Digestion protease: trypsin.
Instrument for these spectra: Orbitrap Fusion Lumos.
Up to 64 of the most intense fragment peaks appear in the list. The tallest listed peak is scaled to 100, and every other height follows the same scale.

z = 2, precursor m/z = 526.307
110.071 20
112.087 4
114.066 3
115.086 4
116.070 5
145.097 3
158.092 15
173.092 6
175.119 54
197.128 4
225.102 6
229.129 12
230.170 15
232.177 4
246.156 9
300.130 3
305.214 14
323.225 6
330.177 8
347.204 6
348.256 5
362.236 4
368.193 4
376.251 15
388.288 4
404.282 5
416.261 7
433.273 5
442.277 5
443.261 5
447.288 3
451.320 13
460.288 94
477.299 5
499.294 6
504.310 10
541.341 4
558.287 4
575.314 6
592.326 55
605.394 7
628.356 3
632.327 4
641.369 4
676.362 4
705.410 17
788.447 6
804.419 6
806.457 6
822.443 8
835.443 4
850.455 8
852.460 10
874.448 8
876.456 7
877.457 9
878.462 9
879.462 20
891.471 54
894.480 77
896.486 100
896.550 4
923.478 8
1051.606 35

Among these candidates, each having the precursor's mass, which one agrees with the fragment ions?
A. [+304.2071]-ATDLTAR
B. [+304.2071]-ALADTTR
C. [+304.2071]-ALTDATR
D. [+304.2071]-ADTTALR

A, i.e. [+304.2071]-ATDLTAR. Matches (b and y ions) = 11 for A, 3 for B, 5 for C and 5 for D.

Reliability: very high
Interpreted peaks: imm. R-NH3 (112.09); y(1)-NH3+ (158.09); y(1)+ (175.12); y(2)-NH3+ (229.13); y(2)+ (246.16); intact tag (305.21); y(3)-NH3+ (330.18); y(3)+ (347.20); a(1)+ (348.26); b(1)+ (376.25); y(4)-H2O+ (442.28); y(4)-NH3+ (443.26); y(4)+ (460.29); b(2)+ (477.30); y(5)-NH3+ (558.29); y(5)+ (575.31); b(3)+ (592.33); y(6)+ (676.36); b(4)+ (705.41); b(5)-H2O+ (788.45); b(5)+ (806.46); precursor+ (1051.61)